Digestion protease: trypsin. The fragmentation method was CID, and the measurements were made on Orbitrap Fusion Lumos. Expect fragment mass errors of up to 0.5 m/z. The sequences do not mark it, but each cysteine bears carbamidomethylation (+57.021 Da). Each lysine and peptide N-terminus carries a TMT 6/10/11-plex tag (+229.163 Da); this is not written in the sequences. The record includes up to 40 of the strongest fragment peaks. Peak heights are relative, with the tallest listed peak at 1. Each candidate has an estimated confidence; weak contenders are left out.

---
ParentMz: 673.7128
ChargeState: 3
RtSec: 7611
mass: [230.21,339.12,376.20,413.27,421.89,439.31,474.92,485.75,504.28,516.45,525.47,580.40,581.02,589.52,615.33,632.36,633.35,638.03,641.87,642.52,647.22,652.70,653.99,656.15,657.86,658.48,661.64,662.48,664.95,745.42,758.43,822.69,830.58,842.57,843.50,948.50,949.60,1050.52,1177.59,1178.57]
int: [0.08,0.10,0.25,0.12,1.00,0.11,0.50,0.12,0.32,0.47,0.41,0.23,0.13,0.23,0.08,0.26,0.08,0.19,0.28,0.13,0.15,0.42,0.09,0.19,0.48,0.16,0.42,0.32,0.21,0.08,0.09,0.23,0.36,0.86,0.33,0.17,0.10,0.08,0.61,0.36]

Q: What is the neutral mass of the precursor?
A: In daltons, 2018.117, from (m/z − 1.00728) × 3.

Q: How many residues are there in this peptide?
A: Length: 13 residues.

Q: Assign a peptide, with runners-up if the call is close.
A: IEQYNATQPLQQK - secure, 99%

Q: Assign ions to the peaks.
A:
421.89  y5++
842.57  y5
1177.59  b8
474.92  b6++
516.45  b7-H2O++
525.47  b7++
1178.57  b8 isotope
843.50  y5 isotope
504.28  y2
632.36  y3
376.20  y1
589.52  b8++
822.69  b12++
580.40  b8-H2O++
638.03  b9++
948.50  b6
485.75  y6++
439.31  b5++
949.60  b6 isotope
758.43  b11++
633.35  y3 isotope
745.42  y4
615.33  y3-NH3

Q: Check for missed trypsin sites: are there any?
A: Zero missed sites.

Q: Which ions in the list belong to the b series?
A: b5, b6, b7, b8, b9, b11 and b12.